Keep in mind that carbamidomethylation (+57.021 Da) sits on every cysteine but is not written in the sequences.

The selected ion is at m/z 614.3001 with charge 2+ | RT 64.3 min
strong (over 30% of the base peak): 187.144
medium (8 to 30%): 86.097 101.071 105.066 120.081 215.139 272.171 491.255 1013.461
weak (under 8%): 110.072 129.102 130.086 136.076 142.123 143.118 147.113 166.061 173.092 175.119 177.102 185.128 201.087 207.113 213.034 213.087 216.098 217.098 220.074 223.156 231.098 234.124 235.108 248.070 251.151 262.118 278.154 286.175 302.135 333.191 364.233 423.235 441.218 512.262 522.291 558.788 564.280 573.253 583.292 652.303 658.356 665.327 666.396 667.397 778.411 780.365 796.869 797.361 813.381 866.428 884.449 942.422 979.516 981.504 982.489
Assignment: TIAETEAAYMK
Confidence: very strong
Formula: C53H86N12O19S; Error: +0.3 ppm; Bonds covered: 7 of 10; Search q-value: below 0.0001; From protein: Sjoegren syndrome nuclear autoantigen 1 homolog (NEMVEDRAFT_v1g90789, A7RRH4); Organism: Nematostella vectensis; Measured neutral mass: 1226.586 Da; Residues the ladder does not order: T1-I2, T5-E6
Assigned peaks: 147.113 y1; 278.154 y2; 441.218 y3; 583.292 y5; 813.381 y7; 942.422 y8; 1013.461 y9; 215.139 b2; 286.175 b3; 129.102 y1-H2O; 130.086 y1-NH3; 187.144 a2; 173.092 internal-AE-CO; 185.128 internal-IA; 201.087 internal-AE; 207.113 internal-AY-CO; 213.087 internal-ET-H2O; 231.098 internal-ET; 235.108 internal-AY; 302.135 internal-AET; 86.097 immonium L/I; 136.076 immonium Y

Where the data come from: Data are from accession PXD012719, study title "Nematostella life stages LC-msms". Taxon: Nematostella vectensis. Proteolysis: trypsin. Spectra from Q Exactive, fragmentation method HCD.